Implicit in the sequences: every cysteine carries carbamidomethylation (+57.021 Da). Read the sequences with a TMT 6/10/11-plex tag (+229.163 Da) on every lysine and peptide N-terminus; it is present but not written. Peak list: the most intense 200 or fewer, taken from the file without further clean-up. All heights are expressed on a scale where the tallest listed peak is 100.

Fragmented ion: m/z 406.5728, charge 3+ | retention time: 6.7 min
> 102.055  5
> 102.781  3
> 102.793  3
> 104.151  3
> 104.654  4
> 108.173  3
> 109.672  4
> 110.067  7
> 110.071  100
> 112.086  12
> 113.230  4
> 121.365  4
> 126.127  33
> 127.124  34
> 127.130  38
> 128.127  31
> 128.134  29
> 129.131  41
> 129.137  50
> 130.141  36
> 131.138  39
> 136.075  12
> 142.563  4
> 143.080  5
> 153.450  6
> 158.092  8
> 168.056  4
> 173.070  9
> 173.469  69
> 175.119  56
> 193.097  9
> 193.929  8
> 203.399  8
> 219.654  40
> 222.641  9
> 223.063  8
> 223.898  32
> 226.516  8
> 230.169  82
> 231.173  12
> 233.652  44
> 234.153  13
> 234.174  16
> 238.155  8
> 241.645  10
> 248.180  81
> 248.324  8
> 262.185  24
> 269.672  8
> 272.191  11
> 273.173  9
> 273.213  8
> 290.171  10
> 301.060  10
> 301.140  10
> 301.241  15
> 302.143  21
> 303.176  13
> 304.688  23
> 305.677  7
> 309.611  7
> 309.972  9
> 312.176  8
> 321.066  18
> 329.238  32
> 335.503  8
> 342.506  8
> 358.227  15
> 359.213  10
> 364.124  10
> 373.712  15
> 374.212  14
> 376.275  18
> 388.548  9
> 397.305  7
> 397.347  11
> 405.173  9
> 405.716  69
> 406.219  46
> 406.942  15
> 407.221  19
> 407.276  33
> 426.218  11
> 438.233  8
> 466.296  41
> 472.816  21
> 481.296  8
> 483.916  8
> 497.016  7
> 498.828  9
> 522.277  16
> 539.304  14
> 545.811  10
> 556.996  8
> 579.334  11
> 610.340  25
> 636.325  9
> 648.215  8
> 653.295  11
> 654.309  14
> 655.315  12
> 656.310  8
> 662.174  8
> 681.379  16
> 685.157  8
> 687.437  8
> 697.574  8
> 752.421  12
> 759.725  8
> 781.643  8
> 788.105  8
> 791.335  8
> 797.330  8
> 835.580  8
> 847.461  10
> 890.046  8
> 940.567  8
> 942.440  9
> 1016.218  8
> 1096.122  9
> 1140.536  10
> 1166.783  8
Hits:
1. VHAAALNHR [99%]
Modified residues: only the fixed ones | Molecular formula: C50[13C]4H89N18[15N]O13 | Theoretical neutral mass: 1216.6992 Da | Error: -2.1 ppm | From protein: Enoyl reductase (ER) domain-containing protein (CTHT_0039050, G0S3V8) | Position in protein: 41-49 | Precursor neutral mass: 1216.697 Da
Ions assigned: 110.071 (imm H), 112.086 (imm R-NH3), 126.127 (reporter), 127.124 (reporter), 127.130 (reporter), 128.127 (reporter), 128.134 (reporter), 129.131 (reporter), 129.137 (reporter), 130.141 (reporter), 131.138 (reporter), 158.092 (y1-NH3), 175.119 (y1), 230.169 (intact tag), 231.173 (intact tag+i), 233.652 (b2²⁺), 234.153 (b2²⁺+i), 301.241 (a1), 304.688 (b4²⁺), 305.677 (y5²⁺), 312.176 (y2), 329.238 (b1), 426.218 (y3), 466.296 (b2), 522.277 (y4-NH3), 539.304 (y4), 610.340 (y5), 681.379 (y6), 752.421 (y7)

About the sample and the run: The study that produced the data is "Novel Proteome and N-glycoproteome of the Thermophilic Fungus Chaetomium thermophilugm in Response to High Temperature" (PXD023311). organism=Thermochaetoides thermophila. Recorded for this sample: strain: CGMCC 3.17990; material: mycelium; medium: CCM medium; time: 3 days growth; temperature: 30, 50 and 55 °C mixed in one TMT set; fraction: 3. The proteins had been digested by trypsin. MS2 spectra: HCD, acquired on Q Exactive Plus.